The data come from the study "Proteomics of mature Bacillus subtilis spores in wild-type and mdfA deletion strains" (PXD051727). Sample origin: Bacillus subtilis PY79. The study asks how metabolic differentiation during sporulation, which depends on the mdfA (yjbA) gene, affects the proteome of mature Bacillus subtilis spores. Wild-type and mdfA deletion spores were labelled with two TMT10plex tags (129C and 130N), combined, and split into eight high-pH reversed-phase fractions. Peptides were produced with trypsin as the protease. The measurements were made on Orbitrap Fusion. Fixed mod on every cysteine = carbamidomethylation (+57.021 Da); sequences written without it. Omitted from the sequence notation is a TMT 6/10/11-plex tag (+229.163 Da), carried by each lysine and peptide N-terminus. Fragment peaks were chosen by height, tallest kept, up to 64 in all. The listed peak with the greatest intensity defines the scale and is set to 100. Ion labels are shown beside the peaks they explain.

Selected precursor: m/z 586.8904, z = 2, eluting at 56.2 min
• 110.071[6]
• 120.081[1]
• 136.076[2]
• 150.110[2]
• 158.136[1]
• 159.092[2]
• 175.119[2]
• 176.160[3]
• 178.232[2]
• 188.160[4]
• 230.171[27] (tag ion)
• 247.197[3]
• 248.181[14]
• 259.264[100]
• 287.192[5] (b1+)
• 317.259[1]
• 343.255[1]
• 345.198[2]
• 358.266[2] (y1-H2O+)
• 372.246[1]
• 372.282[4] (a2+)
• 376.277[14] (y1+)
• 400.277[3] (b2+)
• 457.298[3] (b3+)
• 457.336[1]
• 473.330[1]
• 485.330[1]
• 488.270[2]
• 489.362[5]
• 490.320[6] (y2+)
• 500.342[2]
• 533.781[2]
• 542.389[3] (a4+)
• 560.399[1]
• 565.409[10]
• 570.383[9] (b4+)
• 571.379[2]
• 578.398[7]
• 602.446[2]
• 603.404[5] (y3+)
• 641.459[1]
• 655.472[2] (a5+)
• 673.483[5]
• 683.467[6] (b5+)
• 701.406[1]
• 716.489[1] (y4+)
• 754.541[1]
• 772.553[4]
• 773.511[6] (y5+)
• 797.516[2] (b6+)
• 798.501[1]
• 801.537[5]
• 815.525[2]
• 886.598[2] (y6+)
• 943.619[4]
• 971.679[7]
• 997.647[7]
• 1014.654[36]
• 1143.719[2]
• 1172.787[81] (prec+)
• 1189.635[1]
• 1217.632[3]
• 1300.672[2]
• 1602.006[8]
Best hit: GIGLINK
Match confidence: fairly high
PTMs: only the fixed ones; Formula: C48[13C]8H99N11[15N]2O13; Calculated mass: 1171.7694 Da; Mass error: -2.7 ppm; Explained intensity: 40%; Bonds covered: 6 of 6; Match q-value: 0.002; Neutral mass: 1171.766 Da